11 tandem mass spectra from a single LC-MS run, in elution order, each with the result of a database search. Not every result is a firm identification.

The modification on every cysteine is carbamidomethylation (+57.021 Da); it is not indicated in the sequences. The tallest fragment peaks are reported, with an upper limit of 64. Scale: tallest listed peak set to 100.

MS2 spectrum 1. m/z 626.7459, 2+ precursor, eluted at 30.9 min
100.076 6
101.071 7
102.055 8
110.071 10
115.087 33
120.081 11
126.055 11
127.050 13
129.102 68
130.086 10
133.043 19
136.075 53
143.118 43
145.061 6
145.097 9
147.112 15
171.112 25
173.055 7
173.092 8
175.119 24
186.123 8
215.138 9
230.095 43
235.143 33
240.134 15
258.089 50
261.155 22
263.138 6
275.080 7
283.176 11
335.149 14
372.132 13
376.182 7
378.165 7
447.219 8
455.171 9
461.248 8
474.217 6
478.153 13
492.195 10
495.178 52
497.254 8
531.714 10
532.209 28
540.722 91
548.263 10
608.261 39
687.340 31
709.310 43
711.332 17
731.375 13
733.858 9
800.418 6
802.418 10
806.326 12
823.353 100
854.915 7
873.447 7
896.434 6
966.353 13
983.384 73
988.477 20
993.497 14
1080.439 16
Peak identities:
823.353  y6
540.722  y8²⁺
983.384  y7
495.178  y3
258.089  int(PC)
230.095  int(PC-CO)
709.310  y5
608.261  y4
532.209  y8-NH3²⁺
175.119  y1
133.043  immonium C(cam)
1080.439  y8
335.149  y2
372.132  int(PCN)
966.353  y7-NH3
478.153  y3-NH3
806.326  y6-NH3
531.714  y8-H2O²⁺
492.195  y7²⁺
215.138  int(TI)
275.080  int(CN)
173.055  b2
145.061  a2
Sequences that fit:
- GDPCNTICCR (99%)
Error: -1.8 ppm; Bond coverage: 8 of 9; Observed mass: 1251.477 Da
Likely also present: AVLEKTDEPGKYTADGGK (3+), giving y1 147.112, b2 171.112, y3 261.155, y4 376.182, y5 447.219, y6 548.263, y7 711.332, y10 993.497

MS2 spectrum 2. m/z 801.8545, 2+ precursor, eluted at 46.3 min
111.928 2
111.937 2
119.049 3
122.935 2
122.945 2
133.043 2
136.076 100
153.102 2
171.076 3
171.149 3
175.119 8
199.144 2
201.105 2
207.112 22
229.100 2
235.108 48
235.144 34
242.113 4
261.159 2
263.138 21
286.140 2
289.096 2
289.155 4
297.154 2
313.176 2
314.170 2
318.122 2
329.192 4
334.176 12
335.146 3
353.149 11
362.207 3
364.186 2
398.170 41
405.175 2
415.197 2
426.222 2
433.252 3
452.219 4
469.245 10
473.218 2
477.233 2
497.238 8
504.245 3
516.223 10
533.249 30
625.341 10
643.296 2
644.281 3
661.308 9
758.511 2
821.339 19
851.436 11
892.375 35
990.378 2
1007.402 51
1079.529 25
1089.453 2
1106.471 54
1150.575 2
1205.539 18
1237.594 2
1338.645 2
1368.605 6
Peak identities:
136.076  immonium Y
1106.471  y9
1007.402  y8
235.108  b2
398.170  b3
892.375  y7
235.144  int(YV-CO)
533.249  y4
207.112  a2
263.138  int(YV)
821.339  y6
1205.539  y10
334.176  int(AYV)
516.223  y4-NH3
469.245  a4
661.308  y5
497.238  b4
175.119  y1
1368.605  y11
644.281  y5-NH3
362.207  int(YVV)
335.146  y2
171.149  int(VV-CO)
133.043  immonium C(cam)
318.122  y2-NH3
990.378  y8-NH3
289.096  int(CQ)
199.144  int(VV)
1089.453  y9-NH3
477.233  int(YVVD)
314.170  int(VVD)
643.296  y5-H2O
286.140  int(VDA)
Sequences that fit:
- YAYVVDACQPTCR (99%)
Error: -1.4 ppm; Bond coverage: 10 of 12; Observed mass: 1601.694 Da

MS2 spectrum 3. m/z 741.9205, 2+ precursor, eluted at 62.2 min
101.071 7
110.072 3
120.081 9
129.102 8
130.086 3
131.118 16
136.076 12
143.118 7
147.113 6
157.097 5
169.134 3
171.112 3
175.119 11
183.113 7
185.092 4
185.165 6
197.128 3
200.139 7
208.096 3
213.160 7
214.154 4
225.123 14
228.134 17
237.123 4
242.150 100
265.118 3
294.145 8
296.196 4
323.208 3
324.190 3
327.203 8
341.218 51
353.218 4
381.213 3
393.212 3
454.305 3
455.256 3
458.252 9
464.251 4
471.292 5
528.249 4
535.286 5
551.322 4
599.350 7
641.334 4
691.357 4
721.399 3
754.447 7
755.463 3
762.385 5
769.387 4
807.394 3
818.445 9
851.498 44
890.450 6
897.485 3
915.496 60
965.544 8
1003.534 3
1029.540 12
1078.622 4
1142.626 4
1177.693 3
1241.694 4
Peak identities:
242.150  b2
915.496  y8
341.218  b3
851.498  y8-CH4SO
228.134  int(QV)
225.123  b2-NH3
1029.540  y9
818.445  y7
458.252  y8²⁺
965.544  y9-CH4SO
129.102  y1-H2O
327.203  int(VLN)
200.139  int(QV-CO)
213.160  int(VL)
101.071  immonium Q
754.447  y7-CH4SO
147.113  y1
185.165  int(VL-CO)
471.292  y4-CH4SO
535.286  y4
157.097  int(PS-CO)
528.249  int(PPSVM(ox))
1142.626  y10
185.092  int(PS)
1241.694  y11
551.322  b5-NH3
214.154  a2
641.334  int(PPSVM(ox)L)
1078.622  y10-CH4SO
897.485  y8-H2O
130.086  y1-NH3
454.305  b4
324.190  b3-NH3
381.213  int(PPSV)
323.208  b3-H2O
1177.693  y11-CH4SO
Sequences that fit:
- IQVLNPPSVM(ox)LQK (99%)
Error: -0.8 ppm; Bond coverage: 7 of 12; Observed mass: 1481.826 Da

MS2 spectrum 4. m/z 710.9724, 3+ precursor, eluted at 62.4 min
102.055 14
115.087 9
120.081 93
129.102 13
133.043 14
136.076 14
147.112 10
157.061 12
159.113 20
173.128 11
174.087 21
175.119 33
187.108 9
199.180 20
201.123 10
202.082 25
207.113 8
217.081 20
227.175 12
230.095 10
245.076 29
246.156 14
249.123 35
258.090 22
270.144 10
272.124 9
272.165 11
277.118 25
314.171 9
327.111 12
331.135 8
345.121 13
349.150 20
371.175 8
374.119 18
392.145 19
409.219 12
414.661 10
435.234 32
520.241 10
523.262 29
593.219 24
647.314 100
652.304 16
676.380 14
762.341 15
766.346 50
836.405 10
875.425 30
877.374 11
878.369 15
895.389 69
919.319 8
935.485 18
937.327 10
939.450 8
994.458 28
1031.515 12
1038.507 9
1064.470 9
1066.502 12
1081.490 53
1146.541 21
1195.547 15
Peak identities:
120.081  immonium F
895.389  y7
1081.490  y9
766.346  y6
175.119  y1
245.076  int(ED)
523.262  y4
994.458  y8
202.082  b2
593.219  b5
258.090  int(PC)
174.087  a2
217.081  int(ED-CO)
159.113  int(SV-CO)
349.150  b3
652.304  y5
878.369  y7-NH3
133.043  immonium C(cam)
246.156  y2
136.076  immonium Y
102.055  immonium E
345.121  int(PCS)
327.111  int(PCS-H2O)
409.219  y3
173.128  int(SL-CO)
877.374  y7-H2O
201.123  int(SL)
937.327  b8
230.095  int(PC-CO)
1064.470  y9-NH3
187.108  int(SV)
919.319  b8-H2O
Sequences that fit:
- NSFEDPCSLSVENENYAR (99%)
Error: -0.3 ppm; Bond coverage: 13 of 17; Observed mass: 2129.895 Da
Likely also present: FEDGVLDPDYPR (2+), giving b2 277.118, b3 392.145, y3 435.234, y5 647.314, y6 762.341, y7 875.425, y9 1031.515, y10 1146.541

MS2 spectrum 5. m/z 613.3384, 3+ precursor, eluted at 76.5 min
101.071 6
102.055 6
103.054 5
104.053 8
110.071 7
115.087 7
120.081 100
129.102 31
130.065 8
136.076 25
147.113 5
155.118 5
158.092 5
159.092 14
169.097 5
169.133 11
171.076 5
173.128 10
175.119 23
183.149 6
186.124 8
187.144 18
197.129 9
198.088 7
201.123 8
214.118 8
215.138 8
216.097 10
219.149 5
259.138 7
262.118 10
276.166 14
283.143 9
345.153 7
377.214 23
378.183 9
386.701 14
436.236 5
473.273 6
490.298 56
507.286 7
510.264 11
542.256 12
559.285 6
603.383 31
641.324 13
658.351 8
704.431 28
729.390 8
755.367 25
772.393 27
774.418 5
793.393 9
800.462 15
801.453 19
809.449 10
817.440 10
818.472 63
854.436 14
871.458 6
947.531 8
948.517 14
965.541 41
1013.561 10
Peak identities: nothing assigned
Sequences that fit: not identified
Observed mass: 1836.993 Da

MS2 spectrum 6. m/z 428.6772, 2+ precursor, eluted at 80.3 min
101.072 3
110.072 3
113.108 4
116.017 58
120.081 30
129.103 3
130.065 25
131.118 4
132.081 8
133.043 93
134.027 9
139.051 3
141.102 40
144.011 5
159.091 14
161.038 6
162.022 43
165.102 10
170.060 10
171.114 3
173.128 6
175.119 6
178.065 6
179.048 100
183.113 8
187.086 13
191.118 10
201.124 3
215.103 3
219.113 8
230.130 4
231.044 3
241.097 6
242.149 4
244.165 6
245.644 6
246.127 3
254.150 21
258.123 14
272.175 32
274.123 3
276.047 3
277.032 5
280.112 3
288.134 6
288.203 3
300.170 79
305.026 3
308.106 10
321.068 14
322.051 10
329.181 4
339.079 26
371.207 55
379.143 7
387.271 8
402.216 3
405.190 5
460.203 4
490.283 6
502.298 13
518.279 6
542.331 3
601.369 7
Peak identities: nothing assigned
Sequences that fit: none found
Observed mass: 855.340 Da

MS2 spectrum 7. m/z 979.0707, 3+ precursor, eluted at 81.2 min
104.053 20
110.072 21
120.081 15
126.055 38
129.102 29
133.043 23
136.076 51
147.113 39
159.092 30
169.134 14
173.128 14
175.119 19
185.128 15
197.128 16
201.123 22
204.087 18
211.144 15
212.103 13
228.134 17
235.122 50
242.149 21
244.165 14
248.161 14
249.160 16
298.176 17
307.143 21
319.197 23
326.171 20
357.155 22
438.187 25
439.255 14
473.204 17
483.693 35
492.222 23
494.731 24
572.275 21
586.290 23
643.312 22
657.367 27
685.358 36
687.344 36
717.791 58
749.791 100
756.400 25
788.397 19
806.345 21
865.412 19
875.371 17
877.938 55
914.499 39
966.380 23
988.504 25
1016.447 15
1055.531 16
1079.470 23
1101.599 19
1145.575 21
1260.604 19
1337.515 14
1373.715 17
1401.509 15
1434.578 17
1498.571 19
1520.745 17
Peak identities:
749.791  y12²⁺
717.791  y12-CH4SO²⁺
136.076  immonium Y
147.113  y1
129.102  y1-H2O
133.043  a1
966.380  b8
1079.470  b9
492.222  y4
357.155  b3
806.345  b7
307.143  y2
104.053  immonium M
1498.571  y12
1434.578  y12-CH4SO
298.176  int(PVT)
120.081  immonium F
1401.509  y11
1337.515  y11-CH4SO
Sequences that fit:
- CPVTYGQCLMLNPPNFCEM(ox)DGQCK (90%)
Error: -1.2 ppm; Bond coverage: 9 of 23; Observed mass: 2934.190 Da

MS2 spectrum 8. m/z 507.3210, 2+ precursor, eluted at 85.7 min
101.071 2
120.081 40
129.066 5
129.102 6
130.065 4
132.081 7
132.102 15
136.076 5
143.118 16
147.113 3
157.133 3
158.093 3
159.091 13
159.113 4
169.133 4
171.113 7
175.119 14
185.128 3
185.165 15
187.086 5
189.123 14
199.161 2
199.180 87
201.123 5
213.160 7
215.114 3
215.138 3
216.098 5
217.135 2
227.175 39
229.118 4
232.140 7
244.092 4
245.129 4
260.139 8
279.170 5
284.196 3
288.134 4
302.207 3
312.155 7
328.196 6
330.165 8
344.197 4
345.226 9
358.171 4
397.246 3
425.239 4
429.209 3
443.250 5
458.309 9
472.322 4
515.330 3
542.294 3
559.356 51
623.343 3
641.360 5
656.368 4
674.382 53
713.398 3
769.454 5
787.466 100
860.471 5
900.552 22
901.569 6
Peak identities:
787.466  y7
199.180  a2
227.175  b2
900.552  y8
143.118  int(LG-CO)
175.119  y1
458.309  y4
330.165  int(LDT)
312.155  int(LDT-H2O)
171.113  int(LG)
443.250  b4
201.123  int(LD-CO)
769.454  y7-H2O
229.118  int(LD)
425.239  b4-H2O
284.196  int(LGL)
215.138  int(TL)
158.093  y1-NH3
Sequences that fit:
- ILDTLGLLR (75%)
Observed mass: 1012.627 Da

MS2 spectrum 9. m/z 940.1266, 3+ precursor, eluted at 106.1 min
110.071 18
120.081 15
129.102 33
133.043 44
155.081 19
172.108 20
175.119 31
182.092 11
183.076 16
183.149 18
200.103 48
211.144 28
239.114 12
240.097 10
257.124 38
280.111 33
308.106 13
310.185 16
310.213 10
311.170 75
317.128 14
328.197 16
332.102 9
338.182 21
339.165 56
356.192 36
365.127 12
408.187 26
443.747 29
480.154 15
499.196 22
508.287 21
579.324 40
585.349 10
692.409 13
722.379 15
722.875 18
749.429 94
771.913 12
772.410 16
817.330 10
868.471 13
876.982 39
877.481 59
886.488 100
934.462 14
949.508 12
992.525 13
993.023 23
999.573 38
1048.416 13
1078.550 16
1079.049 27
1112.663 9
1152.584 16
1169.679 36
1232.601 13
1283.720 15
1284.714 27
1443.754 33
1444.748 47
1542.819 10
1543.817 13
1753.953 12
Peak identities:
886.488  y8
749.429  y7
877.481  y16²⁺ isotope
339.165  b4-NH3
200.103  b2
1444.748  y13 isotope
133.043  immonium C(cam)
579.324  y5
876.982  y16²⁺
999.573  y9
257.124  b3
1169.679  y11
356.192  b4
1443.754  y13
280.111  int(CF-CO)
175.119  y1
443.747  y8²⁺
211.144  int(PL)
1079.049  y21²⁺ isotope
993.023  y19²⁺ isotope
499.196  b5-NH3
338.182  b4-H2O
508.287  y4
172.108  a2
183.149  int(PL-CO)
722.875  y13²⁺ isotope
110.071  immonium H
183.076  b2-NH3
1078.550  y21²⁺
328.197  a4
772.410  y14²⁺ isotope
1283.720  y12
480.154  int(CFGD)
722.379  y13²⁺
120.081  immonium F
317.128  int(GVC)
934.462  prec-NH3³⁺
308.106  int(CF)
992.525  y19²⁺
868.471  y8-H2O
1543.817  y14 isotope
692.409  y6
1048.416  b11-H2O
365.127  int(CFG)
771.913  y14²⁺
239.114  b3-H2O
182.092  b2-H2O
240.097  b3-NH3
1542.819  y14
310.213  int(PLV)
817.330  b8-H2O
332.102  int(CNG)
1112.663  y10
Sequences that fit:
- QAGVCFGDSGSPLVCNGLIHGIASFVR (99%)
Error: -3.9 ppm; Bond coverage: 18 of 26; Observed mass: 2817.358 Da

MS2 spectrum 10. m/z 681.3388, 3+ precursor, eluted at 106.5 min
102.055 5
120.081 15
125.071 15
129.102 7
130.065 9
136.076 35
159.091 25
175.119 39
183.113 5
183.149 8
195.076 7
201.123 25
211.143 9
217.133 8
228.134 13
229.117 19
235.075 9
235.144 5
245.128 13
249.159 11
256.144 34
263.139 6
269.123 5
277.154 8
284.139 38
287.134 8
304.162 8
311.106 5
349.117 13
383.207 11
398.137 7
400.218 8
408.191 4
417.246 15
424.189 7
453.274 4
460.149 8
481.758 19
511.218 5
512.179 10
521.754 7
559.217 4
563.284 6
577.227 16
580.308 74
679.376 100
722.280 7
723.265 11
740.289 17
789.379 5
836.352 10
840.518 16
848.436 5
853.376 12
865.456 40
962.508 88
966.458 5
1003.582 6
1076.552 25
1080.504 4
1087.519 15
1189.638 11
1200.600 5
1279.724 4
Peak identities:
679.376  y5
962.508  y7
580.308  y4
865.456  y6
175.119  y1
284.139  int(PW)
136.076  immonium Y
256.144  int(PW-CO)
159.091  immonium W
201.123  a2
1076.552  y8
229.117  b2
481.758  y7²⁺
740.289  b6
577.227  b5
417.246  y3
349.117  int(NSM(ox))
228.134  int(IN)
853.376  b7
383.207  int(PWV)
723.265  b6-NH3
1189.638  y9
249.159  int(YI-CO)
836.352  b7-NH3
512.179  int(NSM(ox)Y)
235.075  int(SM(ox))
287.134  y2-NH3
277.154  int(YI)
304.162  y2
400.218  y3-NH3
424.189  int(M(ox)YI)
722.280  b6-H2O
398.137  int(SM(ox)Y)
263.139  int(VY)
563.284  y4-NH3
311.106  int(M(ox)Y)
102.055  immonium E
235.144  int(VY-CO)
966.458  b8
848.436  y6-NH3
789.379  b7-CH4SO
1080.504  b9
559.217  b5-H2O
Sequences that fit:
- VENSM(ox)YIINPWVYLER (99%)
Error: -1.6 ppm; Bond coverage: 12 of 15; Observed mass: 2040.995 Da

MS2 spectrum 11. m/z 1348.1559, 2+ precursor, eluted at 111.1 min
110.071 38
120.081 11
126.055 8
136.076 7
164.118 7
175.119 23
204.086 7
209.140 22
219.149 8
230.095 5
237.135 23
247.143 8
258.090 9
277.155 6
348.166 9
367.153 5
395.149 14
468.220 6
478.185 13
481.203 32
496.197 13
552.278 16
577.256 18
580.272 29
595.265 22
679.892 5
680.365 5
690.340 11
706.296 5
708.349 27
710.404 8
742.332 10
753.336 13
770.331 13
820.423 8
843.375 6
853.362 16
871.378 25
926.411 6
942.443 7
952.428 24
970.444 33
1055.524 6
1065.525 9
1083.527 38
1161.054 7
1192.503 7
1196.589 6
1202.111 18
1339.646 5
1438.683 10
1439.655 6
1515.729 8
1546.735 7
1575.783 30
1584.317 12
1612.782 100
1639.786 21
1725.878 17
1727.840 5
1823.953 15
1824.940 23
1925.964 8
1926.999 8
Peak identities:
1612.782  y13
110.071  immonium H
1083.527  b9
970.444  b8
708.349  int(PCHTVI)
871.378  b7
952.428  b8-H2O
175.119  y1
1824.940  y15
595.265  int(PCHTV)
1725.878  y14
853.362  b7-H2O
395.149  int(PCH)
770.331  b6
496.197  int(PCHT)
753.336  y6
120.081  immonium F
742.332  a6
258.090  int(PC)
1065.525  b9-H2O
1925.964  y16
219.149  a2
247.143  b2
1515.729  y12
136.076  immonium Y
1192.503  y9
942.443  a8
230.095  int(PC-CO)
1339.646  prec-NH3²⁺
Sequences that fit:
- VFEPCHTVIPPLLFYEGCVFDR (90%)
Error: -0.1 ppm; Bond coverage: 9 of 21; Observed mass: 2694.297 Da

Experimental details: Species listed for the study: Mycobacterium tuberculosis and Homo sapiens. The sample: extract: FASP tryptic digest. The protease here was trypsin. Fragmentation by HCD; spectra measured on Q Exactive.